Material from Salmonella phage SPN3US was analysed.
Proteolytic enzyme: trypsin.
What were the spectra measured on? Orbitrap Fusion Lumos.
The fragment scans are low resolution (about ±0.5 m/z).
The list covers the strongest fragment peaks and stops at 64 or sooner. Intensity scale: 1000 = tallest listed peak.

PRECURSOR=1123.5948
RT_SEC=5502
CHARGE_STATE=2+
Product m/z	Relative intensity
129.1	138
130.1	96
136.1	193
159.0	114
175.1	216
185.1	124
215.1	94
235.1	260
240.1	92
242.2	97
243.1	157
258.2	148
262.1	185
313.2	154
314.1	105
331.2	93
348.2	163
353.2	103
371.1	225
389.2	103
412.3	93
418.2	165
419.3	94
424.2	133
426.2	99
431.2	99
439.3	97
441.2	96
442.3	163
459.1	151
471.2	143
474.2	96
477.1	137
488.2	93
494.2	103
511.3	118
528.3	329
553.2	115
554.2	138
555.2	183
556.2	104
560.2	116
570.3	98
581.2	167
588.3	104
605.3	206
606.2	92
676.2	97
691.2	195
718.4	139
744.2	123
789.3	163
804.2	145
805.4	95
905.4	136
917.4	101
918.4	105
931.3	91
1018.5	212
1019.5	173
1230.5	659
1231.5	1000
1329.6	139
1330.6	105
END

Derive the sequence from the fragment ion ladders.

The precursor sits at m/z 1123.5948 with charge 2+, so the neutral mass is 2245.175 Da.

In the y series, reading runs from the C-terminus and begins at water plus a proton (19.018):
y1 175.1: +156.1 = R
y? 471.2: +296.1 = a gap that this step does not resolve
y? 528.3: +57.1 = G
y? 691.2: +162.9 = Y
y? 804.2: +113.0 = L/I
y? 905.4: +101.2 = T
y? 1018.5: +113.1 = L/I
y? 1230.5: +212.0 = perhaps D + P, or L/I + V (order unknown)
y? 1329.6: +99.1 = V
Last y ion to MH+: 916.6 = a gap that this step does not resolve

The b-ion series, read from the N-terminus, with a start of 1.007 (one proton):
b2 235.1: +234.1 = perhaps A + Y, or F + S, or H + P, or M(+15.99) + S (order unknown)
b3 348.2: +113.1 = L/I
b4 477.1: +128.9 = E
b5 605.3: +128.2 = K/Q
b6 718.4: +113.1 = L/I
b7 789.3: +70.9 = A
b8 917.4: +128.1 = K/Q

Together the steps give [gap 234.1]LE(K/Q)LA(K/Q)V[gap 212.0]LTLYG[gap 296.1]R, with each open stretch written as its mass. Mass does not tell L from I, so L stands for either.

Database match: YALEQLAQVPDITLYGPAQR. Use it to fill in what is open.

YA accounts for the 234.1 gap (calc. 234.100).
PD accounts for the 212.0 gap (calc. 212.080).
PAQ accounts for the 296.1 gap (calc. 296.148).
Calculated mass 2245.174 Da; observed 2245.175 Da.

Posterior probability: 0.99
Interpreted peaks: [(175.1, "y1"), (235.1, "b2"), (348.2, "b3"), (459.1, "b4-H2O"), (471.2, "y4"), (477.1, "b4"), (511.3, "y5-NH3"), (528.3, "y5"), (588.3, "b5-NH3"), (605.3, "b5"), (606.2, "b5 M+1"), (691.2, "y6"), (718.4, "b6"), (789.3, "b7"), (804.2, "y7"), (805.4, "y7 M+1"), (905.4, "y8"), (917.4, "b8"), (1018.5, "y9"), (1019.5, "y9 M+1"), (1230.5, "y11"), (1329.6, "y12"), (1330.6, "y12 M+1")]